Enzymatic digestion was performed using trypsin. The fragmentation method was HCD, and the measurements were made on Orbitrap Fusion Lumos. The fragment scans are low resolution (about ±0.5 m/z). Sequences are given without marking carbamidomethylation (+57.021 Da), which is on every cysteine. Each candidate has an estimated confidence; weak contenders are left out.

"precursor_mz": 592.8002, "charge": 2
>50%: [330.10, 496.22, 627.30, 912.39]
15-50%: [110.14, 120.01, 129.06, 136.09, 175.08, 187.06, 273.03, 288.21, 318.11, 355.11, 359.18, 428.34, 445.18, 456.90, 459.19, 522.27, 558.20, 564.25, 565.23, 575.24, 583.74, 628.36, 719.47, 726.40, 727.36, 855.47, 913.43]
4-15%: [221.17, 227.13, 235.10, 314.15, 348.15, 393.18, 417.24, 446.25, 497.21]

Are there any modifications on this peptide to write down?
Yes, record formylation on the N-terminus.

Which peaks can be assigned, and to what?
y1 (175.08), y2 (288.21), y3 (359.18), y4 (496.22), y5 (627.30), y5^2 (314.15), y6 (726.40), y7 (855.47), y7^2 (428.34), y8 (912.39), y8^2 (456.90), y9^2 (522.27), b2 (273.03), b3 (330.10), b4 (459.19), b5 (558.20), prec-H2O^2 (583.74), H immonium (110.14), y4 iso1 (497.21), y5 iso1 (628.36), y6 iso1 (727.36), y8 iso1 (913.43)

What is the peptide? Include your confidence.
* (+27.99)-IMGEVMHALR (prob. 0.90)

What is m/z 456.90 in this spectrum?
m/z 456.90 corresponds to y8^2, i.e. the last 8 residues (GEVMHALR), charge 2+.

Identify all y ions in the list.
y1, y2, y3, y4, y5, y6, y7, y8 and y9.

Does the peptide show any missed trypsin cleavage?
None were missed.